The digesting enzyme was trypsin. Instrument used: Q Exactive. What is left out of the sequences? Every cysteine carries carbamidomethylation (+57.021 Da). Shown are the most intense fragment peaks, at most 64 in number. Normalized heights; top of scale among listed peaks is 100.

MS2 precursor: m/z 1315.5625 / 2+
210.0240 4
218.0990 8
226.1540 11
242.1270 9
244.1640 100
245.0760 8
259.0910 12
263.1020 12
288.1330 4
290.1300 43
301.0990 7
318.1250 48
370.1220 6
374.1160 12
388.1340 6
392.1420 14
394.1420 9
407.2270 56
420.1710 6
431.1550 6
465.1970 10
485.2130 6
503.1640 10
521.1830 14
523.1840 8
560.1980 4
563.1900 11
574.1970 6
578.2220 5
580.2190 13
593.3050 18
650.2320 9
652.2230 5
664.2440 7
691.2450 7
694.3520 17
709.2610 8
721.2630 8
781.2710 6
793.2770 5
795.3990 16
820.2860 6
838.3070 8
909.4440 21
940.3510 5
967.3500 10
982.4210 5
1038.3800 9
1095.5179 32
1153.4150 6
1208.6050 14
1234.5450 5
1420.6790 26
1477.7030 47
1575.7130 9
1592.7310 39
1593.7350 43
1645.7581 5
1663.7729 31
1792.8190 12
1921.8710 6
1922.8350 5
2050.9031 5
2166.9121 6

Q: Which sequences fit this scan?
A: WMFDEEEAN[+0.9840]GPDIWNTTWYPK
Confidence: confident, 99%
Close rivals: none

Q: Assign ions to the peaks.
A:
226.1540 y2-H2O
244.1640 y2
245.0760 int DE
259.0910 int EE
263.1020 int FD
288.1330 int TW
290.1300 a2
318.1250 b2
370.1220 int EEE-H2O
374.1160 int DEE
388.1340 int EEE
392.1420 int FDE
394.1420 int MFD
407.2270 y3
465.1970 b3
521.1830 int FDEE
523.1840 int MFDE
580.2190 b4
593.3050 y4
691.2450 b5-H2O
694.3520 y5
709.2610 b5
795.3990 y6
820.2860 b6-H2O
838.3070 b6
909.4440 y7
967.3500 b7
1038.3800 b8
1095.5179 y8
1153.4150 b9
1208.6050 y9
1420.6790 y11
1477.7030 y12
1575.7130 y13-NH3
1592.7310 y13
1593.7350 y13 isotope
1645.7581 y14-H2O
1663.7729 y14
1792.8190 y15
1921.8710 y16
2050.9031 y17